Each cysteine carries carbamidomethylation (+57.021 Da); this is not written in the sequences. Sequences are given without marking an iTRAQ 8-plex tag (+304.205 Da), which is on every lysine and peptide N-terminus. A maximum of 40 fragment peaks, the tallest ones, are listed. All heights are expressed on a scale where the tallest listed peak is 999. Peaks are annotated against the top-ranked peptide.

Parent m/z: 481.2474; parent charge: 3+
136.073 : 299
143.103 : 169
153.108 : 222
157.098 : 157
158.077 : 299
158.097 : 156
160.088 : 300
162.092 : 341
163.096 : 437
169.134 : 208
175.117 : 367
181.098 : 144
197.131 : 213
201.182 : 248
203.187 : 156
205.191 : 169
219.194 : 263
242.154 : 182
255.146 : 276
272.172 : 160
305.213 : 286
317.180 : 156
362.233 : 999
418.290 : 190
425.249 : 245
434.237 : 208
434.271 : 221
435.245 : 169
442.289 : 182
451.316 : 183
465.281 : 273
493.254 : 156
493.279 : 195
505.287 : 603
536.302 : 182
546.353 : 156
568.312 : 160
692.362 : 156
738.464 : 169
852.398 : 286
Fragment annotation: y1 +R (175.117), y2 +P (272.172), y6 (692.362), y7 +C (852.398), b1 +G (362.233), b2 +M (493.279), y2-NH3 (255.146), a2 (465.281), immonium Y (136.073), whole tag (305.213)
Best match: GMPCGVYTPR
Certainty: 0.98
PTMs: only the fixed ones; Formula: C55[13C]7H100N17[15N]O17S2; Monoisotopic mass: 1440.7160 Da; Explained intensity: 33%; Bond coverage: 6 of 9; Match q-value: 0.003; Protein match: Insulin-like growth factor-binding protein 4 (IGFBP4, A0ABI7ZTT4); Taxon: Felis catus; Measured neutral mass: 1440.720 Da; Stretches of unproven order: G5-T8

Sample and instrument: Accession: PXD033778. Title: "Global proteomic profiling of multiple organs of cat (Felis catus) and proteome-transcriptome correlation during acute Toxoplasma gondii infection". Sample: Felis catus. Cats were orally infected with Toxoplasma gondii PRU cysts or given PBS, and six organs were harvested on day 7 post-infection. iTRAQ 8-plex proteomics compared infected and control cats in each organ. Experimental condition: time: 7 days post-infection. Proteins were cut into peptides with trypsin. Acquisition instrument: TripleTOF 5600.